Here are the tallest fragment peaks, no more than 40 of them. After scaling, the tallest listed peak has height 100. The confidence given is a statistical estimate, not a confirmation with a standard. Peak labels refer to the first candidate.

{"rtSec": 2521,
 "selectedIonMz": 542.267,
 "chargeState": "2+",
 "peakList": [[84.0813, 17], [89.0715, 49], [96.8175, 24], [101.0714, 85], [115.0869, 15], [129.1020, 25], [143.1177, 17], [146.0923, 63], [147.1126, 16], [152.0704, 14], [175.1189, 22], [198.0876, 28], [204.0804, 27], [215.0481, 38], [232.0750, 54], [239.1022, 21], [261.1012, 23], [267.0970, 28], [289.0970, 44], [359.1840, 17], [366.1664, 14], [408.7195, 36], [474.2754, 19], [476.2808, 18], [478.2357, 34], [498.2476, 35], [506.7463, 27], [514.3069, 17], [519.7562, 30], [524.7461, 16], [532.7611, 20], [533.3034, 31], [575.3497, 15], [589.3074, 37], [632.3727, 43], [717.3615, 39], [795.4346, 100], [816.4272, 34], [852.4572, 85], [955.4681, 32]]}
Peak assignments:
m/z 795.4346: y6
m/z 852.4572: y7
m/z 232.0750: b2
m/z 289.0970: b3
m/z 632.3727: y5
m/z 533.3034: y4
m/z 506.7463: y8²⁺
m/z 204.0804: a2
m/z 129.1020: y1-H2O
m/z 261.1012: a3
m/z 84.0813: immonium K-NH3
m/z 147.1126: y1
Proposed peptide: AC[Carbamidomethyl]GYVSNK[Carbamidomethyl]K
Confidence: low, 55%
Competing matches: something else (low, 45%)
Observed mass: 1082.519 Da

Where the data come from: Sample details: organism: Synechococcus; treatment: uninfected. The protease here was trypsin. The instrument was Q Exactive, and the fragmentation method was HCD.